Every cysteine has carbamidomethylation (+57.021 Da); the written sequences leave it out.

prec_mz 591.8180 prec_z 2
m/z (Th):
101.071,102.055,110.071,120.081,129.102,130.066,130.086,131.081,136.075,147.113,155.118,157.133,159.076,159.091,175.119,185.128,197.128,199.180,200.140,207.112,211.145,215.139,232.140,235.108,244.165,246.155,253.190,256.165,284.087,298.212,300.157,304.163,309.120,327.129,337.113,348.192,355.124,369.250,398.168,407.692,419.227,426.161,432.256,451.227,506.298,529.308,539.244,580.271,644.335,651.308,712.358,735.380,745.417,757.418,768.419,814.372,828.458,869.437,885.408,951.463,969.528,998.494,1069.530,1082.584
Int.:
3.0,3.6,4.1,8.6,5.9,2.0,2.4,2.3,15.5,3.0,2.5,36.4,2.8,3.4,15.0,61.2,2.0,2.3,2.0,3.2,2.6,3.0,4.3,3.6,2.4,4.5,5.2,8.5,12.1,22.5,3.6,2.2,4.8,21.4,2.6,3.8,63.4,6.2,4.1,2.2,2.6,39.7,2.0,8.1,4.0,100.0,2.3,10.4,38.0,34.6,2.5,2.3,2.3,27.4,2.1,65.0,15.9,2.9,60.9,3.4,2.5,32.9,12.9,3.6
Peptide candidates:
  LALAYAEFER, 0.90
Mods: none
Formula: C55H83N13O16
Monoisotopic mass: 1181.6081 Da
Precursor error: +11.3 ppm
Explained intensity: 50%
Cleavages seen: 9 of 9
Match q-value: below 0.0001
Precursor neutral mass: 1181.621 Da
Interpreted peaks:
814.372	y(6)
185.128	b(2)
885.408	y(7)
157.133	a(2)
651.308	y(5)
998.494	y(8)
298.212	b(3)
136.075	Y immonium
175.119	y(1)
1069.530	y(9)
580.271	y(4)
120.081	F immonium
256.165	ALA internal
451.227	y(3)
369.250	b(4)
348.192	LAY internal
235.108	AY internal
102.055	E immonium
207.112	AY-CO internal
419.227	ALAY internal
304.163	y(2)
407.692	y(6)^2

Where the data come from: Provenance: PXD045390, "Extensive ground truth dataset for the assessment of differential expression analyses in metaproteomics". For digestion, trypsin was used. Note that the data were acquired on Orbitrap Exploris 480 with HCD fragmentation.